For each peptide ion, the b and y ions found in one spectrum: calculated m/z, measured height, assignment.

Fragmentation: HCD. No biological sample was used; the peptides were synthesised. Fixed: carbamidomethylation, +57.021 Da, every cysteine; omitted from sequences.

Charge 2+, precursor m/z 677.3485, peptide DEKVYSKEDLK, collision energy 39
147.11 | 100 y1+
245.08 | 37 b2+
260.20 | 30 y2+
472.24 | 25 b4+
719.39 | 34 y6+
882.46 | 49 y7+
981.53 | 31 y8+

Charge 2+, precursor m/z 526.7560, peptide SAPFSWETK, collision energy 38
147.11 | 59 y1+
159.08 | 34 b2+
248.16 | 74 y2+
256.13 | 5 b3+
377.20 | 19 y3+
447.72 | 62 y7++
563.28 | 34 y4+
650.31 | 100 y5+
797.38 | 93 y6+
894.44 | 36 y7+

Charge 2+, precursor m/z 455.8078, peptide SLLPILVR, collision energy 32
175.12 | 7 y1+
201.12 | 42 b2+
274.19 | 1 y2+
299.21 | 40 y5++
314.21 | 4 b3+
355.75 | 5 y6++
387.27 | 11 y3+
500.36 | 8 y4+
597.41 | 100 y5+
710.49 | 19 y6+

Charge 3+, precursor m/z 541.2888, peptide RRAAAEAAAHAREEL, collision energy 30
132.10 | 29 y1+
328.19 | 81 b6++
363.70 | 43 b7++
377.70 | 60 y6++
399.22 | 67 b8++
413.21 | 53 y7++
434.74 | 100 b9++
484.25 | 29 y9++
503.27 | 70 b10++
538.79 | 24 b11++
617.33 | 62 y5+
655.36 | 17 b6+
733.38 | 19 y14++
754.38 | 81 y6+
825.42 | 48 y7+
896.46 | 39 y8+
967.50 | 30 y9+

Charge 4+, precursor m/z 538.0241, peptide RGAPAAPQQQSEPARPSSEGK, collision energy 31
147.11 | 3 y1+
191.61 | 1 b4++
204.13 | 10 y2+
262.65 | 1 b6++
285.17 | 4 b3+
311.18 | 2 b7++
333.18 | 1 y3+
375.21 | 1 b8++
420.21 | 1 y4+
439.24 | 1 b9++
453.26 | 29 b5+
464.75 | 17 y9++
503.26 | 1 b10++
510.25 | 1 y14+++
524.29 | 100 b6+
529.27 | 4 y10++
542.60 | 48 y15+++
566.28 | 1 y16+++
572.78 | 15 y11++
604.29 | 5 y6+
606.31 | 1 b18+++
636.81 | 14 y12++
700.84 | 17 y13++
749.41 | 7 b8+
760.39 | 2 y7+
764.87 | 6 y14++
813.40 | 10 y15++
831.43 | 1 y8+
848.92 | 1 y16++
877.46 | 1 b9+
928.48 | 12 y9+
1057.53 | 2 y10+
1144.56 | 4 y11+
1272.62 | 1 y12+
1400.68 | 1 y13+

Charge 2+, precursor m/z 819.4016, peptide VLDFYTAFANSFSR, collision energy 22
175.12 | 3 y1+
213.16 | 20 b2+
262.15 | 11 y2+
328.19 | 40 b3+
409.22 | 7 y3+
475.26 | 20 b4+
496.25 | 11 y4+
582.28 | 5 y10++
610.29 | 34 y5+
638.32 | 23 b5+
655.81 | 5 y11++
681.33 | 53 y6+
713.33 | 5 y12++
739.37 | 11 b6+
769.87 | 9 y13++
810.40 | 61 b7+
828.40 | 76 y7+
899.44 | 61 y8+
957.47 | 12 b8+
1000.48 | 100 y9+
1028.51 | 9 b9+
1142.55 | 2 b10+
1163.55 | 68 y10+
1229.58 | 4 b11+
1310.62 | 21 y11+
1376.65 | 3 b12+
1425.64 | 42 y12+

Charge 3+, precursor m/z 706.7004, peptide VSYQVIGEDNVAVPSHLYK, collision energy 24
147.11 | 4 y1+
187.11 | 10 b2+
310.18 | 4 y2+
350.17 | 3 b3+
372.71 | 19 y6++
422.24 | 3 y7++
457.76 | 2 y8++
478.23 | 25 b4+
564.31 | 3 y10++
577.30 | 22 b5+
647.35 | 5 y5+
690.38 | 15 b6+
714.86 | 36 y13++
744.40 | 100 y6+
747.40 | 2 b7+
771.40 | 47 y14++
820.94 | 34 y15++
843.47 | 22 y7+
884.97 | 19 y16++
914.51 | 42 y8+
966.50 | 11 y17++
991.47 | 3 b9+
1010.01 | 14 y18++
1105.52 | 14 b10+
1275.62 | 5 b12+
1428.71 | 3 y13+

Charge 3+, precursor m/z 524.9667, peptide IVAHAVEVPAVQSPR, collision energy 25
136.59 | 1 y2++
175.12 | 1 y1+
213.16 | 1 b2+
244.13 | 1 y4++
272.17 | 1 y2+
293.67 | 4 y5++
296.18 | 1 b6++
329.19 | 1 y6++
359.20 | 9 y3+
360.71 | 6 b7++
377.71 | 100 y7++
410.24 | 3 b8++
421.26 | 1 b4+
427.25 | 2 y8++
458.77 | 6 b9++
487.26 | 23 y4+
491.77 | 1 y9++
492.29 | 3 b5+
494.28 | 5 b10++
543.82 | 1 b11++
586.33 | 16 y5+
591.36 | 4 b6+
607.85 | 1 b12++
645.35 | 1 y12++
651.36 | 1 b13++
657.37 | 13 y6+
680.87 | 1 y13++
720.40 | 30 b7+
730.40 | 1 y14++
754.42 | 34 y7+
819.47 | 38 b8+
853.49 | 1 y8+
916.53 | 1 b9+
982.53 | 1 y9+
987.56 | 8 b10+
1081.60 | 1 y10+
1086.63 | 1 b11+

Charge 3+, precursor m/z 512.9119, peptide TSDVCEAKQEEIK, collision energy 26
147.11 | 4 y1+
189.09 | 25 b2+
260.20 | 10 y2+
304.11 | 4 b3+
323.67 | 1 y5++
387.72 | 1 y6++
389.24 | 1 y3+
403.18 | 1 b4+
423.24 | 4 y7++
487.76 | 1 y8++
510.23 | 1 b9++
518.28 | 1 y4+
567.78 | 19 y9++
574.75 | 1 b10++
617.31 | 20 y10++
639.27 | 2 b11++
646.34 | 2 y5+
674.82 | 100 y11++
692.26 | 1 b6+
718.34 | 63 y12++
763.29 | 1 b7+
774.44 | 1 y6+
845.47 | 1 y7+
974.52 | 1 y8+
1134.55 | 1 y9+
1277.53 | 1 b11+

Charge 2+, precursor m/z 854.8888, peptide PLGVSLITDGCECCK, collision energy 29
147.11 | 7 y1+
211.14 | 35 b2+
268.17 | 64 b3+
307.14 | 10 y2+
367.23 | 52 b4+
454.27 | 20 b5+
467.17 | 19 y3+
567.35 | 19 b6+
596.22 | 8 y4+
680.43 | 24 b7+
756.25 | 4 y5+
781.48 | 3 b8+
806.36 | 4 y14++
813.27 | 49 y6+
896.51 | 9 b9+
928.30 | 28 y7+
1029.34 | 100 y8+
1113.56 | 3 b11+
1142.43 | 65 y9+
1255.51 | 25 y10+
1342.54 | 84 y11+
1441.61 | 8 y12+
1498.63 | 38 y13+
1611.72 | 7 y14+

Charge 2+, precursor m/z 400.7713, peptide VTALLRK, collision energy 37
147.11 | 100 y1+
201.12 | 73 b2+
300.71 | 5 y5++
351.24 | 3 y6++
416.30 | 31 y3+
529.38 | 32 y4+
600.42 | 59 y5+
701.47 | 52 y6+

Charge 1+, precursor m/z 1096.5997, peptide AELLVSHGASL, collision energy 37
201.09 | 63 b2+
314.17 | 100 b3+
427.26 | 21 b4+
484.25 | 27 y5+
571.28 | 16 y6+
807.44 | 13 b8+